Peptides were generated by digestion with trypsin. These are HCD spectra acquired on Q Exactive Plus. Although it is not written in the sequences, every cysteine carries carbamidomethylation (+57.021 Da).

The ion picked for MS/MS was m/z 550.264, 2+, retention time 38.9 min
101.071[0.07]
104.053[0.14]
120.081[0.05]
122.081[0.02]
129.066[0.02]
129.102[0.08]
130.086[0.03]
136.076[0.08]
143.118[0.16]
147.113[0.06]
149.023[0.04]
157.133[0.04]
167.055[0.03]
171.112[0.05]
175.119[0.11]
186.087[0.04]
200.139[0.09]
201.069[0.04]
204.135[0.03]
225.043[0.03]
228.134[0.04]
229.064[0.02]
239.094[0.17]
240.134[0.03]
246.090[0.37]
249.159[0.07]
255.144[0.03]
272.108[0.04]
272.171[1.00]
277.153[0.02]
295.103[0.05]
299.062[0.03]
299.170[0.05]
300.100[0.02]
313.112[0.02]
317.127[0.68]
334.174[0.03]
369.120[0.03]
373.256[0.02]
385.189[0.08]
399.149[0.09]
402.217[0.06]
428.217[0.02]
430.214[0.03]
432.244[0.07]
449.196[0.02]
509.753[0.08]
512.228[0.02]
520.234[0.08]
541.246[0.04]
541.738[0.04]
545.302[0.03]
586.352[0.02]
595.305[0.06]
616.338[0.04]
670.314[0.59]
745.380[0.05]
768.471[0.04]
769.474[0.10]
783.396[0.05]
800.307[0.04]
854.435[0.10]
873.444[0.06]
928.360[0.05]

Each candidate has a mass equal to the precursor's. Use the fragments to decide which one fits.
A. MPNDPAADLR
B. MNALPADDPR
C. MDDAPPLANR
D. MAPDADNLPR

The answer is B, MNALPADDPR. How many b and y ions match? 2 for A, 8 for B, 1 for C and 2 for D.

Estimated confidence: confident, 99%
What each peak is: 104.053 is immonium M; 175.119 is y1; 186.087 is internal NA; 229.064 is b2-17; 246.090 is b2; 255.144 is y2-17; 272.171 is y2; 299.170 is internal NAL; 300.100 is b3-17; 317.127 is b3; 399.149 is internal PADD; 402.217 is a4; 430.214 is b4; 670.314 is y6; 783.396 is y7; 854.435 is y8
Probably mixed in: NLQEAGDVVR, 2+, precursor 550.79. Ions: 228.134 is b2; 373.256 is y3; 545.302 is y5; 616.338 is y6; 745.380 is y7; 873.444 is y8